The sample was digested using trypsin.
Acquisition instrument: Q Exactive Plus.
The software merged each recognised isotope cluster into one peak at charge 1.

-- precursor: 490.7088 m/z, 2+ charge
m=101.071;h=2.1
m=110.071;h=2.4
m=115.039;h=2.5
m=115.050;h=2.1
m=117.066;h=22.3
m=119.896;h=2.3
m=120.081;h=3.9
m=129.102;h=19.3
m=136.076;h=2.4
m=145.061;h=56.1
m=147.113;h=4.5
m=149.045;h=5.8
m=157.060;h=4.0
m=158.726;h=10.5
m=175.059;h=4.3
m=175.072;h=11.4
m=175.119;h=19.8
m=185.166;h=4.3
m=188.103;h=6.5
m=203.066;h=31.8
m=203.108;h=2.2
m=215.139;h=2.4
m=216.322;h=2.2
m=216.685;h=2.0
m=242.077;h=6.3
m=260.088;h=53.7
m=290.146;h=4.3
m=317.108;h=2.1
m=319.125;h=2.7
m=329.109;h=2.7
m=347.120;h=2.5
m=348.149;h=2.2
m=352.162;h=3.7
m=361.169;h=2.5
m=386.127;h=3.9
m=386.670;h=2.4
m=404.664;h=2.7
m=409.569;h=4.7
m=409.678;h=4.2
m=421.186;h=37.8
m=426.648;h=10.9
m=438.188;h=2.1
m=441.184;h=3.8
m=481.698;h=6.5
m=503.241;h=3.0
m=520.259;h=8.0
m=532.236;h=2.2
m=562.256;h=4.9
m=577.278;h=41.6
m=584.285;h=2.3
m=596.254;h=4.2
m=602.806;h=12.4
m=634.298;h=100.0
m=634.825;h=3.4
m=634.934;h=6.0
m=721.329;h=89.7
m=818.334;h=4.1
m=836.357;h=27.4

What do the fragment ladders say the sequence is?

The 2+ precursor ion, m/z 490.7088, has neutral mass 979.403 Da.

The y-ion series, read from the C-terminus, with a start of 19.018 (water plus a proton):
y1 175.119: +156.101 = R
y2 290.146: +115.027 = D
y3 421.186: +131.040 = M
y4 520.259: +99.073 = V
y5 577.278: +57.019 = G
y6 634.298: +57.020 = G
y7 721.329: +87.031 = S
y8 836.357: +115.028 = D
From the last y ion to the intact peptide (MH+): 144.05 = possibly G + S

b ions in order from the N-terminus, measured from a proton (1.007):
b2 145.061: +144.054 = possibly G + S
b3 260.088: +115.027 = D
b4 347.120: +87.032 = S

Combined: [144.054 Da]DSGGVMDR. These steps give only the mass of each gap.

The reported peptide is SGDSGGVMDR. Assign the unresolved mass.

SG weighs 144.053, for the gap of 144.054.
Total: 979.403 Da calculated, 979.403 Da from the precursor.

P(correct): 99%
Annotation: 115.050 is internal GG, 117.066 is a2, 145.061 is b2, 175.072 is internal DS-CO, 175.119 is y1, 203.066 is internal DS, 242.077 is b3-H2O, 260.088 is b3, 290.146 is y2, 317.108 is internal GDSG, 319.125 is a4, 329.109 is b4-H2O, 347.120 is b4, 352.162 is y7-H2O^2, 361.169 is y7^2, 386.127 is b5-H2O, 409.678 is y8-H2O^2, 421.186 is y3, 438.188 is y9-H2O^2, 520.259 is y4, 577.278 is y5, 634.298 is y6, 721.329 is y7, 836.357 is y8